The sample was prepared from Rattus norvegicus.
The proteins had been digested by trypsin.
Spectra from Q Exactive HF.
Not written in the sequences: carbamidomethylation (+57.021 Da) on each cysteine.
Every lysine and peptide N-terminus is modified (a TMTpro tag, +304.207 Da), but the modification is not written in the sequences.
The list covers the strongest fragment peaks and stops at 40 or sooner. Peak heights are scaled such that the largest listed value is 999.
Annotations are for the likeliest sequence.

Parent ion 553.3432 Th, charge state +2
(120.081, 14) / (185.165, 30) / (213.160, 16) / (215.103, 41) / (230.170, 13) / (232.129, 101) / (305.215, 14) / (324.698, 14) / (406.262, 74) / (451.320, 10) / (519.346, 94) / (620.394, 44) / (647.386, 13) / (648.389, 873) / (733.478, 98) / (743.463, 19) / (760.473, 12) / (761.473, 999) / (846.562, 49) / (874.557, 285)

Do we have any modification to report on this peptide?
No, there is none to report.

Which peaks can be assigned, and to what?
232.129: y2 +VN, 406.262: b1 +T, 519.346: b2 +L, 648.389: b3 +E, 761.473: b4 +L, 874.557: b5 +L, 215.103: y2-NH3, 743.463: b4-H2O, 620.394: a3, 733.478: a4, 846.562: a5, 185.165: int. LV-CO, 213.160: int. LV, 305.215: tag ion

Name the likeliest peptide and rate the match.
* TLELLVN (98%)

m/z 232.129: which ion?
m/z 232.129 corresponds to y2, i.e. the last 2 residues (VN), charge 1+.

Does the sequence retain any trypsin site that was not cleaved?
There are none.